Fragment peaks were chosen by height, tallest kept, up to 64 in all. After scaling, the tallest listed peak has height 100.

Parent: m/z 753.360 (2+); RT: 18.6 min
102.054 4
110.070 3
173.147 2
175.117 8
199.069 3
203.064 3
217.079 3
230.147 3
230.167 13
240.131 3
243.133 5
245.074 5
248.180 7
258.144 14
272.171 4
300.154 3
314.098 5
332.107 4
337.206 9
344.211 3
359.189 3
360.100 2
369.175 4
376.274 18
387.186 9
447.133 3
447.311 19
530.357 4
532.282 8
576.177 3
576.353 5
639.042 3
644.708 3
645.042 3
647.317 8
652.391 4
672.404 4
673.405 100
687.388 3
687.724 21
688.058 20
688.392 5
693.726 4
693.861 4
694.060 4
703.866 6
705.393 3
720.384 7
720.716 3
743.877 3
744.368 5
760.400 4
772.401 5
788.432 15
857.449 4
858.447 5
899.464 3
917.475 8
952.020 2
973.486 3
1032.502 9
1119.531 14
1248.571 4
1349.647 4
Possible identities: {"SGIESDEDPEAK[TMT6plex]": "confident"}
Modified residues: a TMT 6/10/11-plex tag on K12; Theoretical neutral mass: 1504.7096 Da; Explained intensity: 59%; Cleavages seen: 9 of 11; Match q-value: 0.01; Protein: Myosin-9 isoform X1 (myh9b, A0AC58J082); Residues: 1940-1951; Neutral mass: 1504.705 Da; Stretches of unproven order: S1-I3
Ion assignments:
102.054 4 "imm(E)"
110.070 3 "?"
173.147 2 "?"
175.117 8 "?"
199.069 3 "ES-H2O internal"
203.064 3 "SD internal"
217.079 3 "ES internal"
230.147 3 "a3"
230.167 13 "intact tag"
240.131 3 "b3-H2O"
243.133 5 "IE internal"
245.074 5 "DE internal"
248.180 7 "?"
258.144 14 "b3"
272.171 4 "?"
300.154 3 "GIE internal"
314.098 5 "ESD-H2O internal"
332.107 4 "ESD internal"
337.206 9 "?"
344.211 3 "?"
359.189 3 "a4"
360.100 2 "DED internal"
369.175 4 "b4-H2O"
376.274 18 "y1"
387.186 9 "b4"
447.133 3 "SDED internal"
447.311 19 "y2"
530.357 4 "?"
532.282 8 "?"
576.177 3 "?"
576.353 5 "y3"
639.042 3 "?"
644.708 3 "?"
645.042 3 "?"
647.317 8 "?"
652.391 4 "?"
672.404 4 "?"
673.405 100 "y4"
687.388 3 "?"
687.724 21 "?"
688.058 20 "?"
688.392 5 "?"
693.726 4 "?"
693.861 4 "?"
694.060 4 "?"
703.866 6 "?"
705.393 3 "?"
720.384 7 "?"
720.716 3 "?"
743.877 3 "?"
744.368 5 "?"
760.400 4 "?"
772.401 5 "?"
788.432 15 "y5"
857.449 4 "?"
858.447 5 "?"
899.464 3 "y6-H2O"
917.475 8 "y6"
952.020 2 "?"
973.486 3 "?"
1032.502 9 "y7"
1119.531 14 "y8"
1248.571 4 "y9"
1349.647 4 "?"

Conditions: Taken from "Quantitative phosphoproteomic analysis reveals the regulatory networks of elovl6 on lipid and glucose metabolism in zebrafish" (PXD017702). The sample was taken from Danio rerio. Recorded for this sample: material: liver; extract: IMAC phosphopeptide enrichment; tmt mix: wild type and elovl6 knockout livers. The peptides result from digestion with trypsin. How were the spectra acquired? On Q Exactive Plus, using HCD.